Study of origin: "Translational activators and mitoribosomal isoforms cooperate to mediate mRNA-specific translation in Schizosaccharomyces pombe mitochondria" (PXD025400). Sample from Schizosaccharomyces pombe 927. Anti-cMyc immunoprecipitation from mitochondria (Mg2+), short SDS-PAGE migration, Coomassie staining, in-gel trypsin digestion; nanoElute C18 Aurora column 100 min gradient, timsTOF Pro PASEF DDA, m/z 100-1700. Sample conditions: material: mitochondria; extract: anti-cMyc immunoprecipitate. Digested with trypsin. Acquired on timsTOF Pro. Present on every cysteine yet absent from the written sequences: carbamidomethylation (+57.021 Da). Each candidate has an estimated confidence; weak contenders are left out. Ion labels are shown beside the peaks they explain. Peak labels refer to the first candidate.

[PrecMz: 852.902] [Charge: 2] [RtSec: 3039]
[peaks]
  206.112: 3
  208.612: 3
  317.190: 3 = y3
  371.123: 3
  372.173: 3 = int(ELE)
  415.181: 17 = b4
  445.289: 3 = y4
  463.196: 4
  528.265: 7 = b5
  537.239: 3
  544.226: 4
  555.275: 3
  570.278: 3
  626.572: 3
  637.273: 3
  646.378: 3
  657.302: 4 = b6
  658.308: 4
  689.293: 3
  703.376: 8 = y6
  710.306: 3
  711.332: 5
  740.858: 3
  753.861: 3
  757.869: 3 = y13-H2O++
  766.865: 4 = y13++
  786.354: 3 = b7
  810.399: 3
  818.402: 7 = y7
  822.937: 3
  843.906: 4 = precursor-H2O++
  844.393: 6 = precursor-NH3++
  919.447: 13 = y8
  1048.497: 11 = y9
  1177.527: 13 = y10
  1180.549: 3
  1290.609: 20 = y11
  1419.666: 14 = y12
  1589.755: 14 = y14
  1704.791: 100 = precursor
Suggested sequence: DGLELEETDEEKAAR (confident)
Elemental formula: C69H113N19O31; Theoretical neutral mass: 1703.7850 Da; Share of listed intensity explained: 80%; Cleavages seen: 11 of 14; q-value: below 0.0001; Taxon: Schizosaccharomyces pombe; Observed mass: 1703.789 Da; Residues whose order the peaks leave open: A13-R15